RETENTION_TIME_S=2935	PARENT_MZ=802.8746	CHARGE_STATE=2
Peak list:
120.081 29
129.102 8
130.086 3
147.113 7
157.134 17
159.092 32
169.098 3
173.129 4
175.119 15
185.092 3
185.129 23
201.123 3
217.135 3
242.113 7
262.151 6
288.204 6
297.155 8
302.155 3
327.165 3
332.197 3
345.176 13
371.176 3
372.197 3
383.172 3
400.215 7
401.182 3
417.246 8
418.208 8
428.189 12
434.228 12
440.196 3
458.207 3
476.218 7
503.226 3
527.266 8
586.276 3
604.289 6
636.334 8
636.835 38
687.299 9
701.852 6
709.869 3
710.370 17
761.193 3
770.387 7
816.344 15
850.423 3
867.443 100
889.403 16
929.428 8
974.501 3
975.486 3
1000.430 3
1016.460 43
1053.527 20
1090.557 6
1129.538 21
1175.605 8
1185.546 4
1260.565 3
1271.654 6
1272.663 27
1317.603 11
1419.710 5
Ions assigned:
- y1, 175.119
- y2, 262.151
- IGM internal, 302.155
- b4-H2O, 327.165
- b4, 345.176
- b5-H2O, 458.207
- b5, 476.218
- y4, 527.266
- y5, 687.299
- y6, 816.344
- y7, 929.428
- y8, 1016.460
- y9, 1129.538
- y11, 1317.603
Best match: SSIGMISLEC[+57.0215]QHSR
Est. probability: 90%
PTMs: carbamidomethylation on C10 | Theoretical neutral mass: 1603.7447 Da | Backbone bonds with an ion: 10 of 13 | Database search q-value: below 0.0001 | From protein: Methionine synthase (B12-independent) (Pden_1355, A1B1R3) | Organism: Paracoccus denitrificans | Measured neutral mass: 1603.735 Da | Residues whose order the peaks leave open: S1-I3, Q11-H12

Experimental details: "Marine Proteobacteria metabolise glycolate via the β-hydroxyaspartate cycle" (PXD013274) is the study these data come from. The sample was taken from Paracoccus denitrificans PD1222. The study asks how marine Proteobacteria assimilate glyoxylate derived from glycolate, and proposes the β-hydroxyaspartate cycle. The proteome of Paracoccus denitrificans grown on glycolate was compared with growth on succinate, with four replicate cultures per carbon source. Conditions of this sample: strain: PD1222; material: cells; time: mid-exponential phase; extract: SDS lysate, tryptic peptides (SP3). The protein sample was treated with trypsin for digestion. Acquisition instrument: Q Exactive.